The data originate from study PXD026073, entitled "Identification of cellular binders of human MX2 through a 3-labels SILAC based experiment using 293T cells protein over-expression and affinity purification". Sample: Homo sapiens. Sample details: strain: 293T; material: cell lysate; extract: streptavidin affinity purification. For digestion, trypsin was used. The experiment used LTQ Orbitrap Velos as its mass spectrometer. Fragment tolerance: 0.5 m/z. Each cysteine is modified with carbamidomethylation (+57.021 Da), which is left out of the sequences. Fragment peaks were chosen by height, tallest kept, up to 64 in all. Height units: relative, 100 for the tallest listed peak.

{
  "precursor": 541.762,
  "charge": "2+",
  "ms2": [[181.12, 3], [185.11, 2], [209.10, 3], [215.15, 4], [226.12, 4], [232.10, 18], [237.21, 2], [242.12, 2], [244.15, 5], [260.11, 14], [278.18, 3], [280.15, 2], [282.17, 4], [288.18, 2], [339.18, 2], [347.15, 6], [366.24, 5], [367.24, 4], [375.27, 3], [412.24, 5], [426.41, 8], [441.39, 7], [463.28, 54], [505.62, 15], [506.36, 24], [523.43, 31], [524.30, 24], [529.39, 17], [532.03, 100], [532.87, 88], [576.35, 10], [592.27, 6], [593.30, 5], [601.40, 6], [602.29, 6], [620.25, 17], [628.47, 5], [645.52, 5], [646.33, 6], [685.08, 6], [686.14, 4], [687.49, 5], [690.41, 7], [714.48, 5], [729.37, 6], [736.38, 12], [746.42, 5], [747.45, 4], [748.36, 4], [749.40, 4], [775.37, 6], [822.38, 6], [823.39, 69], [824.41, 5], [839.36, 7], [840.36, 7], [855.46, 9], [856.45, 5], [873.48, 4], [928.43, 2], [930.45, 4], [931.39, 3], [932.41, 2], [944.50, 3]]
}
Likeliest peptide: CVSCLPGQR(+6.02), 99%
Formula: C36[13C]6H73N15O14S2; Calculated monoisotopic mass: 1081.5104 Da; Matched intensity: 31%; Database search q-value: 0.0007; From protein: Talin-1 (TLN1, Q9Y490); Residues the ladder does not order: C1-V2, G7-Q8
What each peak is:
mz,ion
823.39,y(7)
463.28,y(4)
232.10,a(2)
620.25,b(5)
260.11,b(2)
736.38,y(6)
576.35,y(5)
347.15,b(3)
592.27,a(5)
366.24,y(3)
412.24,y(7)++
824.41,y(7) iso1
181.12,y(1)
242.12,b(2)-H2O